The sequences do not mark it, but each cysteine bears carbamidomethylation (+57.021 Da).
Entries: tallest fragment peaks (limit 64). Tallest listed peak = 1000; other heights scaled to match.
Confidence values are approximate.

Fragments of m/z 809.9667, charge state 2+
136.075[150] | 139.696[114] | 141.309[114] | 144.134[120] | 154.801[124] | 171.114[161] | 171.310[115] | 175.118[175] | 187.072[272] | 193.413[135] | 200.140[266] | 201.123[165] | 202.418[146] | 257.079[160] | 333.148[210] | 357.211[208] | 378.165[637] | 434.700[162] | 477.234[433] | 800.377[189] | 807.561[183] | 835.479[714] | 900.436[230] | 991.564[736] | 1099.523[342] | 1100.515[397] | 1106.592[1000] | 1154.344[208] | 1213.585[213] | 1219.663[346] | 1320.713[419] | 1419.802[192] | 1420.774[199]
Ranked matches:
#1 AKVTLN[Deamidated]GVPAQPLGPR (0.90)
Mods: deamidation on N6; Formula: C72H123N21O21; Monoisotopic mass: 1617.9202 Da; Precursor mass error: -0.9 ppm; Intensity explained: 43%; Bonds covered: 7 of 15; Taxon: Homo sapiens; Neutral mass: 1617.919 Da; Order taken from the database: A1-K2, G7-V8, P9-P15
Fragment ions:
136.075[150] = none | 139.696[114] = none | 141.309[114] = none | 144.134[120] = none | 154.801[124] = none | 171.114[161] = none | 171.310[115] = none | 175.118[175] = y1 | 187.072[272] = none | 193.413[135] = none | 200.140[266] = b2 | 201.123[165] = int. VT | 202.418[146] = none | 257.079[160] = none | 333.148[210] = none | 357.211[208] = none | 378.165[637] = none | 434.700[162] = none | 477.234[433] = none | 800.377[189] = none | 807.561[183] = none | 835.479[714] = y8 | 900.436[230] = none | 991.564[736] = y10 | 1099.523[342] = none | 1100.515[397] = none | 1106.592[1000] = y11 | 1154.344[208] = none | 1213.585[213] = none | 1219.663[346] = y12 | 1320.713[419] = y13 | 1419.802[192] = y14 | 1420.774[199] = none

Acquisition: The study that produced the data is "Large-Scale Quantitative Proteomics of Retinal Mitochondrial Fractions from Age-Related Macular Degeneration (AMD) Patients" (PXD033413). The sample analysed here came from Homo sapiens. Conditions of this sample: material: retinal pigment epithelium, organelle-enriched fraction; clinical group: early AMD (Minnesota Grading System stage 2). Digestion of the proteins employed trypsin. For these measurements the instrument was Orbitrap Fusion Lumos.